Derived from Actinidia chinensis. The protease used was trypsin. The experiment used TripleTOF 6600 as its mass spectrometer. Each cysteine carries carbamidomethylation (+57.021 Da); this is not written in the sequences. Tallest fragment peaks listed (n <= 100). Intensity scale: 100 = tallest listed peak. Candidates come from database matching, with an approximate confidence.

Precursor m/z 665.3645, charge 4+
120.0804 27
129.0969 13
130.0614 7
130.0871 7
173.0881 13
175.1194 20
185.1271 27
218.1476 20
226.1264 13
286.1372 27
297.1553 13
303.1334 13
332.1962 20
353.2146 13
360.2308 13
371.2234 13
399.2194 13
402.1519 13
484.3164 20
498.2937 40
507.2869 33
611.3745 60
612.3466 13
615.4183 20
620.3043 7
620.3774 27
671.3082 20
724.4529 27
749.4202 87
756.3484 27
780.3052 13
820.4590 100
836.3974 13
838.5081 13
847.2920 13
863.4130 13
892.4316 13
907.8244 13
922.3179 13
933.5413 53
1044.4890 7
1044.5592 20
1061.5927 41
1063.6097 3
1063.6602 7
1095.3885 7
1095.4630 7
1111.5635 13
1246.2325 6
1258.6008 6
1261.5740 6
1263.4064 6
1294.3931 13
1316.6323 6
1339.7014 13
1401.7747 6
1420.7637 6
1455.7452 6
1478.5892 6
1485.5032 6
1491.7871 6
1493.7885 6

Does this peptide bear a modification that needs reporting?
No.

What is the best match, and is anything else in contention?
LDGLVIIGGVTSNTDAAQLAEIFAAAK (0.99)

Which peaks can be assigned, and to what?
218.15 is y2, 360.23 is y4, 507.29 is y5, 620.38 is y6, 749.42 is y7, 820.46 is y8, 933.54 is y9, 1061.59 is y10, 286.14 is b3, 399.22 is b4, 498.29 is b5, 611.37 is b6, 724.45 is b7, 838.51 is b9, 1455.75 is b15, 130.09 is y1-NH3, 1044.56 is y10-NH3, 185.13 is int(LA), 332.20 is int(IFA), 120.08 is immonium F